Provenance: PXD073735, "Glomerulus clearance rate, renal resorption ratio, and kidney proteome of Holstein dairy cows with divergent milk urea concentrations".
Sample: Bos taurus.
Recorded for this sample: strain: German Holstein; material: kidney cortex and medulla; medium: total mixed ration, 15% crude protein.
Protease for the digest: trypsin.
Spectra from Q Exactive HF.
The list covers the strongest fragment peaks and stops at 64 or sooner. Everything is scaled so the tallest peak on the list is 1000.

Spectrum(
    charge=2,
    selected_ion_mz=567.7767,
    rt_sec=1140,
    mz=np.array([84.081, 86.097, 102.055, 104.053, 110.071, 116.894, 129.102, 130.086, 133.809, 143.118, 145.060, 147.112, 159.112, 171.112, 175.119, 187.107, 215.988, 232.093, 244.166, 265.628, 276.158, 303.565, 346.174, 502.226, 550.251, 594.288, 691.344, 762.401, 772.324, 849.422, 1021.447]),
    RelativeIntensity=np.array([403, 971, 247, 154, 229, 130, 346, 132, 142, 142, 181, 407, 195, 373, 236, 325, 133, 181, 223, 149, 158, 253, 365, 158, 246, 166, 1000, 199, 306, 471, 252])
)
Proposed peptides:
1. LGSGEPSC(+71.04)SVK [0.99]
Modifications: propionamide on C8
Monoisotopic mass: 1133.5387 Da
Precursor error: +0.2 ppm
Protein: Arginyl-tRNA--protein transferase 1 (ATE1, A0AAA9SIF0)
Residues: 177-187
Organism: Bos taurus
Matched peaks: 84.081 = K-NH3 immonium; 86.097 = L/I immonium; 102.055 = E immonium; 129.102 = y1-H2O; 130.086 = y1-NH3; 143.118 = a2; 145.060 = internal-GS; 147.112 = y1; 159.112 = internal-SV-CO; 171.112 = b2; 187.107 = internal-SV; 346.174 = y6 2+; 502.226 = y10-H2O 2+; 594.288 = y5; 691.344 = y6; 1021.447 = y10